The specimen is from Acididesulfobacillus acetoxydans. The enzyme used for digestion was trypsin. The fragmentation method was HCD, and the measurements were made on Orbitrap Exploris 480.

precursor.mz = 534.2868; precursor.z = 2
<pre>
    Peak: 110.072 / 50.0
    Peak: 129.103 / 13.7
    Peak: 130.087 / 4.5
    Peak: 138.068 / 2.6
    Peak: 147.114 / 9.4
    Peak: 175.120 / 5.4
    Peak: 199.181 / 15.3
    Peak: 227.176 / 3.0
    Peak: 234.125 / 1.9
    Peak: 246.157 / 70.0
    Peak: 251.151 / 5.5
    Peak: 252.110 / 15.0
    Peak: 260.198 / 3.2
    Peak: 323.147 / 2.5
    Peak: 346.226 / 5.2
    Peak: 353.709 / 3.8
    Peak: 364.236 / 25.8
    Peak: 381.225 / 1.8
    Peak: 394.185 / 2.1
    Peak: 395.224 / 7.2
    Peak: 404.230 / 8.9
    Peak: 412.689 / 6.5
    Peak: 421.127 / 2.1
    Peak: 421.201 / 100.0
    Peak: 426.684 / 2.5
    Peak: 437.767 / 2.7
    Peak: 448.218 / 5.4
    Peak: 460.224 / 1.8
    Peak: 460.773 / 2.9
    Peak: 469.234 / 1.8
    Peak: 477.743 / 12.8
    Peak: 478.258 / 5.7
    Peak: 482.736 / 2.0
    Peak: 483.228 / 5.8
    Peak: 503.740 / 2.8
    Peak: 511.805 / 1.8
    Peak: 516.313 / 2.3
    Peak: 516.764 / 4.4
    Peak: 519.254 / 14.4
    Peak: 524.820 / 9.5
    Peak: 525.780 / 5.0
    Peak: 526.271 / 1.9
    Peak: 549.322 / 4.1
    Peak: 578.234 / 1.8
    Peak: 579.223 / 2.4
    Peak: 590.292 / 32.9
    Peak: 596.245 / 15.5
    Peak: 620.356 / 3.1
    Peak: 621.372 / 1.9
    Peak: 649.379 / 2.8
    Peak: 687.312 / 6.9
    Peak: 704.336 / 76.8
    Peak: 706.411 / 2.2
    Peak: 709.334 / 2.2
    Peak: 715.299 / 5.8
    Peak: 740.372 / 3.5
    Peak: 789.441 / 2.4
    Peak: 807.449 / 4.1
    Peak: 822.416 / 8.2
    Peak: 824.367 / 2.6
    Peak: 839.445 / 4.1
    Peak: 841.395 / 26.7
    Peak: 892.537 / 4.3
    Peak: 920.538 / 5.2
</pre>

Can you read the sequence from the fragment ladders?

With m/z 534.2868 and charge 2+, the precursor has a neutral mass of 1066.559 Da.

y series, read from the C-terminus, starting from water plus a proton (19.018):
y1 175.120: +156.102 = R
y2 246.157: +71.037 = A
y4 448.218: +202.061 = a gap that fits A + M, or C + V, or D + S (order open)
y5 519.254: +71.036 = A
y6 590.292: +71.038 = A
y7 704.336: +114.044 = N
y8 841.395: +137.059 = H
Delta (MH+ - last y): 226.17 = a mass that would fit L/I + L/I

b-ion series, N-terminus onward, starting at 1.007 (a proton):
b2 227.176: +226.169 = a mass that would fit L/I + L/I
b3 364.236: +137.060 = H
b5 549.322: +185.086 = a gap that fits A + N, or G + Q (order open)
b6 620.356: +71.034 = A
b8 822.416: +202.060 = a gap that fits A + M, or C + V, or D + S (order open)
Step from the final b ion to the whole peptide (MH+ - H2O): 227.14 = a gap that fits A + R, or L/I + N, or Q + V (order open)

Reading, N- to C-terminus: <gap 226.169>HNAA<gap 202.060>AR (unresolved stretches are given as masses).

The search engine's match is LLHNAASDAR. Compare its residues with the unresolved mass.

226.169: LL, 226.168 by calculation
202.060: SD, 202.059 by calculation
Its calculated mass is 1066.552 Da, and the precursor gives 1066.559.

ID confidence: 0.99
Ion assignments: 110.07 (Imm-H); 175.12 (y1); 199.18 (a2); 227.18 (b2); 246.16 (y2); 251.15 (internal-LH); 252.11 (internal-HN); 323.15 (internal-HNA); 346.23 (b3-H2O); 364.24 (b3); 394.19 (internal-HNAA); 412.69 (y8-NH3²⁺); 421.20 (y8²⁺); 448.22 (y4); 469.23 (y9-NH3²⁺); 477.74 (y9²⁺); 519.25 (y5); 549.32 (b5); 590.29 (y6); 620.36 (b6); 687.31 (y7-NH3); 704.34 (y7); 822.42 (b8); 824.37 (y8-NH3); 841.40 (y8)